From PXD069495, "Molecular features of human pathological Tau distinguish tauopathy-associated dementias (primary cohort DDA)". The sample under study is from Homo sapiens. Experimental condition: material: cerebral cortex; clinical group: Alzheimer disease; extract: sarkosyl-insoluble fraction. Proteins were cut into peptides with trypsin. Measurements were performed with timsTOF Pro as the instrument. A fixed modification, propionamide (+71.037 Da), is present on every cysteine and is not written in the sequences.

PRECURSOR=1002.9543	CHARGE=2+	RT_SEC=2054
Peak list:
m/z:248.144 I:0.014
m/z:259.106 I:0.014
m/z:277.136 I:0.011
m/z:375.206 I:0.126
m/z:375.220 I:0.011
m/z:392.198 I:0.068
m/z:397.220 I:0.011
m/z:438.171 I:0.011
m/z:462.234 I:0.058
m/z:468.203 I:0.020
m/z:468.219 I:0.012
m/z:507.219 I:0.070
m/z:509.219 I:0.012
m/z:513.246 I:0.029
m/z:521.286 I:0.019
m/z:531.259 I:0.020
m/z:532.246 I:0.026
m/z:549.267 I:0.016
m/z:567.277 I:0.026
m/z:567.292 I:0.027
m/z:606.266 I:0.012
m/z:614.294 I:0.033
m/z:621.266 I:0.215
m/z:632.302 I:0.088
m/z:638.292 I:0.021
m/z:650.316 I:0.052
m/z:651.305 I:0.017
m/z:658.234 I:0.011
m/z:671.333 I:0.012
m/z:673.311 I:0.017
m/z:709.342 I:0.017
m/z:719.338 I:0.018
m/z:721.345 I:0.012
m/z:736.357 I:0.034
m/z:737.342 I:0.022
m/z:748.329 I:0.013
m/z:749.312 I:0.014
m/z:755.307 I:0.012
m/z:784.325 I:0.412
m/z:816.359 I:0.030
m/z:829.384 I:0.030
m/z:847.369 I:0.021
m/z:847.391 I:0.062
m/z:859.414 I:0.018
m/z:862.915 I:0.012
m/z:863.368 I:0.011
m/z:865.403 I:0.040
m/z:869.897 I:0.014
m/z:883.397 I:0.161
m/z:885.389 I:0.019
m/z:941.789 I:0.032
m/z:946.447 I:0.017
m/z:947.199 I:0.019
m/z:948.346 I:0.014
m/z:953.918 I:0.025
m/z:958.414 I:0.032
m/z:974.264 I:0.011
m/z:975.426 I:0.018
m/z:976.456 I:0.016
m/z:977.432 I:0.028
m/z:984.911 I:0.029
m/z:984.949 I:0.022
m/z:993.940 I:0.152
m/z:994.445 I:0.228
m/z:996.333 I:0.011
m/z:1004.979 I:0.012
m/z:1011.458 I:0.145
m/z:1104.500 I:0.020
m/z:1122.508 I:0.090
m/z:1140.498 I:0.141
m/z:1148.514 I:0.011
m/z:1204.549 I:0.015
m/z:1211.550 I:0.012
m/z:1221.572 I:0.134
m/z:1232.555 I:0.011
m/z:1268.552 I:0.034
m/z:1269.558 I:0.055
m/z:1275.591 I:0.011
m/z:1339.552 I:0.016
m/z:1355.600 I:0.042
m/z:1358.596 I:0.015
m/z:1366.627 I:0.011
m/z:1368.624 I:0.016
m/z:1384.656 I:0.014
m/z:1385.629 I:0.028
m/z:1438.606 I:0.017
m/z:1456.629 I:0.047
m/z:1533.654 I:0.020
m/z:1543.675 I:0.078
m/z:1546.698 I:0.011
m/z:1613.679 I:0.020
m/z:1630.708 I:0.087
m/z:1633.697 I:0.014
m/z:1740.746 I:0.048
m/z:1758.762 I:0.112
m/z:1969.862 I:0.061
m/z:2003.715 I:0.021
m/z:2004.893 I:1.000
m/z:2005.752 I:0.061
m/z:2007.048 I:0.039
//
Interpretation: VFQSSTSQEQVYNDCAK
Conf.: 0.99
Mods: only the fixed ones
Molecular formula: C84H129N23O32S
Cleavages seen: 13 of 16
Organism: Homo sapiens
Measured neutral mass: 2003.894 Da
Residues whose order the peaks leave open: V1-F2, C15-K17
Peak annotations: 375.206 (b3), 392.198 (y3), 462.234 (b4), 507.219 (y4), 531.259 (b5-H2O), 532.246 (b5-NH3), 549.267 (b5), 621.266 (y5), 632.302 (b6-H2O), 650.316 (b6), 719.338 (b7-H2O), 737.342 (b7), 784.325 (y6), 847.391 (b8-H2O), 865.403 (b8), 883.397 (y7), 976.456 (b9-H2O), 977.432 (b9-NH3), 993.940 (precursor-H2O^2), 994.445 (b9), 1011.458 (y8), 1104.500 (b10-H2O), 1122.508 (b10), 1140.498 (y9), 1204.549 (b11-NH3), 1221.572 (b11), 1268.552 (y10), 1355.600 (y11), 1366.627 (b12-H2O), 1384.656 (b12), 1438.606 (y12-H2O), 1456.629 (y12), 1543.675 (y13), 1613.679 (b14), 1630.708 (y14), 1740.746 (y15-H2O), 1758.762 (y15), 2004.893 (precursor)